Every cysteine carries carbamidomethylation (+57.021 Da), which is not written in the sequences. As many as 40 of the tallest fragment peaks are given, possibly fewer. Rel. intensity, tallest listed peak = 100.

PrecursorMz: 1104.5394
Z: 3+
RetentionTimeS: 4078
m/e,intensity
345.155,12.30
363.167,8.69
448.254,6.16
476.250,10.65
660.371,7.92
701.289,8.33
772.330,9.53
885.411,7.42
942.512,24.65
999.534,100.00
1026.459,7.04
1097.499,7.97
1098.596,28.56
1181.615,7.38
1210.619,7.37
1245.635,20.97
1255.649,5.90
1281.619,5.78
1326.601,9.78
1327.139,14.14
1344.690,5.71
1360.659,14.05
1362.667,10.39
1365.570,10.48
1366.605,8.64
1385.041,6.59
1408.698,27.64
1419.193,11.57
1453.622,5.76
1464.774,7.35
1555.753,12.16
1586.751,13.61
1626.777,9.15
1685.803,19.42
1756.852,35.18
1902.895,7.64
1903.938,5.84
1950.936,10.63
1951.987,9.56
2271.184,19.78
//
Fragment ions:
| m/z | ion |
|---|---|
| 942.512 | y8+ |
| 999.534 | y9+ +G |
| 1098.596 | y10+ +V |
| 1245.635 | y11+ +M[+15.9949] |
| 1408.698 | y12+ +Y |
| 1555.753 | y13+ +F |
| 1626.777 | y14+ +A |
| 1951.987 | y17+ +PEV |
| 363.167 | b4+ |
| 476.250 | b5+ +I |
| 660.371 | b7+ +LA |
| 1360.659 | b13+ |
| 1586.751 | b15+ +PE |
| 1685.803 | b16+ +V |
| 1756.852 | b17+ +A |
| 1903.938 | b18+ +F |
| 345.155 | b4-H2O+ |
| 1281.619 | b24-H2O++ |
| 448.254 | a5+ |
Best candidate: GFSAILAGDYDHLPEVAFYM[+15.9949]VGPIEEVVEK
Match confidence: probable, 90%
Intensity explained: 66%; Bond coverage: 12 of 29; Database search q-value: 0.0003; Neutral mass: 3310.596 Da

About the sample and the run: Sample origin: Drosophila melanogaster. Sample conditions: strain: S2 cells; material: nuclear extract; extract: immunoprecipitation eluate. Digestion of the proteins employed trypsin. The measurements were made on Orbitrap Fusion Lumos.